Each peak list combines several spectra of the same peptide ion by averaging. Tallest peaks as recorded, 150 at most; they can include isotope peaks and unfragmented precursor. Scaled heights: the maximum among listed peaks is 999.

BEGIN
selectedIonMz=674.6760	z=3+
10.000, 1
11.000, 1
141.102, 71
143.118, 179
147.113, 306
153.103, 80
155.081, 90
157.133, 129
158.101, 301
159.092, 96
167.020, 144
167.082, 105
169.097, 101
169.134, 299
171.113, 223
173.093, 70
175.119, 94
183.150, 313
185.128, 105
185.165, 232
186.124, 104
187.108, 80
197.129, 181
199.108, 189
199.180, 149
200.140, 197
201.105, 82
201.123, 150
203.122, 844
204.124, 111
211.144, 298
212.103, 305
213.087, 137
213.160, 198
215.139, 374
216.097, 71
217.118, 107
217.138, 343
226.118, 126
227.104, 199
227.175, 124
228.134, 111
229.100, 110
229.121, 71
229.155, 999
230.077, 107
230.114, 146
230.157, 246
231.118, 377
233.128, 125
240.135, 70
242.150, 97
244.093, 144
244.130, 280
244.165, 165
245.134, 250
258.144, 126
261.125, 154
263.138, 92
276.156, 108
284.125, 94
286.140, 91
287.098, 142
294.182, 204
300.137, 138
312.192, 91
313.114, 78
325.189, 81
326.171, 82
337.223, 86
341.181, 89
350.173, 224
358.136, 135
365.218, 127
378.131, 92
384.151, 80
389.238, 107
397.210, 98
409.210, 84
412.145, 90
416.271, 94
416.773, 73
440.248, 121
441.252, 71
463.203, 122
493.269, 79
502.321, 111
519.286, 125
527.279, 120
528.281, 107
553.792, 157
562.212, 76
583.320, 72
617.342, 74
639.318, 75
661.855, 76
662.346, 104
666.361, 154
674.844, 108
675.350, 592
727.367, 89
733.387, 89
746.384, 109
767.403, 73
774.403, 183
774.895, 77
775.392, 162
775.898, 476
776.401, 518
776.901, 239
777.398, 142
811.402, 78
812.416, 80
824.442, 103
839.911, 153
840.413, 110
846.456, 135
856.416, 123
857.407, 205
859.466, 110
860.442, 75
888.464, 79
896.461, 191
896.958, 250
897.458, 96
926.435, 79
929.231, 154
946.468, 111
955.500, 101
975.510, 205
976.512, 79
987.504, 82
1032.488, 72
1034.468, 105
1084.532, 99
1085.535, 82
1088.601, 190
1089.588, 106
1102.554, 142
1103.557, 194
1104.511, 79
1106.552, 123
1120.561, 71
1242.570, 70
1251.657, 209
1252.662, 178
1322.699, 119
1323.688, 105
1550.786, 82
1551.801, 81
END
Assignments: 147.113 -> y1 +K, 276.156 -> y2 +E, 389.238 -> y3 +L, 502.321 -> y4 +L, 617.342 -> y5 +D, 746.384 -> y6 +E, 859.466 -> y7 +L, 1102.554 -> y9 +NE, 666.361 -> y11^2+ +TK, 774.403 -> y13^2+ +SE, 839.911 -> y14^2+ +M, 896.461 -> y15^2+ +L, 231.118 -> b2 +MV, 1034.468 -> b9, 258.144 -> y2-H2O, 186.124 -> y3-H2O^2+, 1084.532 -> y9-H2O, 203.122 -> a2, 204.124 -> a2 isotope, 774.895 -> y13^2+ isotope, 840.413 -> y14^2+ isotope, 896.958 -> y15^2+ isotope, 897.458 -> y15^2+ 2nd isotope, 1085.535 -> y9-H2O isotope, 1103.557 -> y9 isotope
Suggested sequence: MVLMSETKNELEDLLEK
Assignment confidence: confident
Molecular formula: C86H148N20O31S2; Calculated mass: 2021.0061 Da; Cleavages seen: 13 of 16

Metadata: The sample under study is from Escherichia coli. The fragmentation method was HCD.